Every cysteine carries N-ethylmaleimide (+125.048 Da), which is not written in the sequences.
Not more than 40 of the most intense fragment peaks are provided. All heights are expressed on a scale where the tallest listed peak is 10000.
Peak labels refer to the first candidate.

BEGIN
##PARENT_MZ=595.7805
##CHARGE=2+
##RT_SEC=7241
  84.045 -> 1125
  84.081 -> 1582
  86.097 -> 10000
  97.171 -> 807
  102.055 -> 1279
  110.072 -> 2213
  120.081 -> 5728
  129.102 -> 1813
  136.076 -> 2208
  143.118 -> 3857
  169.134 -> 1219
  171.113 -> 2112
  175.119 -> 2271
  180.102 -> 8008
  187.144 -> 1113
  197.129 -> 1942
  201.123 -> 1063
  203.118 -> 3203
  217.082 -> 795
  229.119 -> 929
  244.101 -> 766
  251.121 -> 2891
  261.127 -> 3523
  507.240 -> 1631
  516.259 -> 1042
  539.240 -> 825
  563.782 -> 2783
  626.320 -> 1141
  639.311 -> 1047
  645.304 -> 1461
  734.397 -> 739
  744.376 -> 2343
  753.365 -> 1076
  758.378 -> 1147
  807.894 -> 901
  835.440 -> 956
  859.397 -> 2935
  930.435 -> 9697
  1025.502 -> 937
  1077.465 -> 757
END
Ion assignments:
  175.12 y1 +R
  516.26 y3 +LC
  645.30 y4 +E
  744.38 y5 +V
  859.40 y6 +D
  930.44 y7 +A
  1077.47 y8 +M(ox)
  539.24 y8^2+
  261.13 b2 +LM(ox)
  507.24 y8-CH4SO^2+
  197.13 b2-CH4SO
  563.78 precursor-CH4SO^2+
  84.05 imm. E-H2O
  86.10 imm. L/I
  102.06 imm. E
Possible identities:
- LM(ox)ADVELCR (0.99)
Modified residues: oxidation on M2
Chemical formula: C49H83N13O17S2
Calculated mass: 1189.5471 Da
Precursor mass error: -0.6 ppm
Explained intensity: 47%
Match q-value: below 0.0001
Observed mass: 1189.546 Da

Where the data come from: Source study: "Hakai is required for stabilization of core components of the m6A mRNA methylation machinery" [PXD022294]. Species of origin: Drosophila melanogaster. Sample conditions: strain: S2R+; material: cells; genotype: control knockdown (lacZ dsRNA). The digestion used trypsin. Setup: Q Exactive Plus, HCD.